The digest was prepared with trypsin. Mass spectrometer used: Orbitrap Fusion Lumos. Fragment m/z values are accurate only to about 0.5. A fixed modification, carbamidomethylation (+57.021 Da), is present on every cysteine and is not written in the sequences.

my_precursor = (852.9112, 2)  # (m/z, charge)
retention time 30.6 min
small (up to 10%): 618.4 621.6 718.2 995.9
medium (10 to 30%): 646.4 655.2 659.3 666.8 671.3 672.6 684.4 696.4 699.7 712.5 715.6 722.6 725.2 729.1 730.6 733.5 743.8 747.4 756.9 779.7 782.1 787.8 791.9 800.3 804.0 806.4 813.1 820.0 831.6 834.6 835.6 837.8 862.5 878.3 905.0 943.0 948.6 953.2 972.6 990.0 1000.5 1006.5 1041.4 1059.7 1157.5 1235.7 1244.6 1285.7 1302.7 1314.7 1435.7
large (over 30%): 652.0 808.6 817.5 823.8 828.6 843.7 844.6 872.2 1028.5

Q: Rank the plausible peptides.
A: IRAETQGSESSRPSEA
Confidence in the match: confident

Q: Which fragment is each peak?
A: 646.4 [y6], 733.5 [y7], 862.5 [y8], 1006.5 [y10], 1235.7 [y12], 618.4 [y12++], 1435.7 [y14], 972.6 [b9], 1059.7 [b10], 1302.7 [b12], 652.0 [b12++], 808.6 [b15++], 1285.7 [b12-NH3], 843.7 [parent-H2O++]

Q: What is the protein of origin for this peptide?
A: B-cell CLL/lymphoma 7 protein family member C (BCL7C, A0A6J0USL8), residues 210 to 225.